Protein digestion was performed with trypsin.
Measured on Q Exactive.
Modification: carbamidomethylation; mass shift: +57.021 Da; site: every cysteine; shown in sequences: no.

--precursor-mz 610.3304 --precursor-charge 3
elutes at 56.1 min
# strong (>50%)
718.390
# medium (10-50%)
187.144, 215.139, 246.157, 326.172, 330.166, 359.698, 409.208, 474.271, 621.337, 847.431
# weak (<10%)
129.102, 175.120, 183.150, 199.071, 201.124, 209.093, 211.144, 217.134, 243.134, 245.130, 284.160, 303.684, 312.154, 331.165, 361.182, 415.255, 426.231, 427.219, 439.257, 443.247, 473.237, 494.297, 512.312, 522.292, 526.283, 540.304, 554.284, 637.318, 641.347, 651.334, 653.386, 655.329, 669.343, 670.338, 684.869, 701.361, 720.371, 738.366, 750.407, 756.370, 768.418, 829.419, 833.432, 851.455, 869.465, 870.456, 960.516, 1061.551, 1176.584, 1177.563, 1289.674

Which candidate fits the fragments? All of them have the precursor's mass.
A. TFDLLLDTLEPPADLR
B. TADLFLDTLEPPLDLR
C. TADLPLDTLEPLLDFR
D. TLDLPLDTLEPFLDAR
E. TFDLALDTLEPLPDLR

D, sequence TLDLPLDTLEPFLDAR.

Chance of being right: 0.99
Interpreted peaks:
  175.12 y1
  183.15 int LP-CO
  187.14 a2
  211.14 int LP
  215.14 b2
  217.13 int PF-CO
  243.13 int LE
  245.13 int PF
  246.16 y2
  312.15 b3-H2O
  326.17 int DLP
  330.17 b3
  359.70 y6^2
  361.18 y3
  415.26 a4
  427.22 int PLDT
  439.26 int LDLP
  443.25 b4
  473.24 int PFLD
  474.27 y4
  512.31 a5
  522.29 b5-H2O
  540.30 b5
  621.34 y5
  653.39 b6
  669.34 int PLDTLE
  684.87 y12-H2O^2
  701.36 y6-NH3
  718.39 y6
  750.41 y13^2
  768.42 b7
  829.42 y7-H2O
  847.43 y7
  851.46 b8-H2O
  869.47 b8
  960.52 y8
  1061.55 y9
  1176.58 y10
  1289.67 y11